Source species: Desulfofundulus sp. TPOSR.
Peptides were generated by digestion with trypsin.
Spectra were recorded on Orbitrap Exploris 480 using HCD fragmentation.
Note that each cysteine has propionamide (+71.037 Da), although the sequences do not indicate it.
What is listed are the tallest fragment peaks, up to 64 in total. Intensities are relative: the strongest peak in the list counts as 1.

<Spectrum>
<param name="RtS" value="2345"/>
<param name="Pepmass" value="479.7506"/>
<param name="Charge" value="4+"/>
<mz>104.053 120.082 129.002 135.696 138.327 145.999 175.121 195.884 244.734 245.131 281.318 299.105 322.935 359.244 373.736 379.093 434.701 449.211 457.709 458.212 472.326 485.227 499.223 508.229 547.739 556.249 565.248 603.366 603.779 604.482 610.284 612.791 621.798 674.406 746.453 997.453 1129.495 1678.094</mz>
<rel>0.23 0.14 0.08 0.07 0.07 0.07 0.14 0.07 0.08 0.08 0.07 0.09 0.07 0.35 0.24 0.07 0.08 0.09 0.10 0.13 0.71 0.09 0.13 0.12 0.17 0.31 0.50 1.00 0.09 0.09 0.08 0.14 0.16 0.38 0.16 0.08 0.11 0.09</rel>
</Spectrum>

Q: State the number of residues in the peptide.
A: 17 residues long.

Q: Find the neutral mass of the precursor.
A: From (m/z − 1.00728) × 4 we get 1914.973 Da.

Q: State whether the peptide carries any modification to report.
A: No, there is none to report.

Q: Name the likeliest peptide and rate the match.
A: EKEHGDFATNLAMLLAR, secure

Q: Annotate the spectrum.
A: imm(M) 104.053 | imm(F) 120.082 | y1 175.121 | ML internal 245.131 | y3 359.244 | b8 2+ 457.709 | y4 472.326 | b9-H2O 2+ 499.223 | b9 2+ 508.229 | b10-H2O 2+ 556.249 | b10 2+ 565.248 | y5 603.366 | b11-H2O 2+ 612.791 | b11 2+ 621.798 | y6 674.406 | b9-H2O 997.453 | b10 1129.495

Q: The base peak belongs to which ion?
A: The ion y5 accounts for m/z 603.366: the last 5 residues (MLLAR), charge 1+.

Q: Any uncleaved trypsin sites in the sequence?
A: The sequence shows 1: after K2.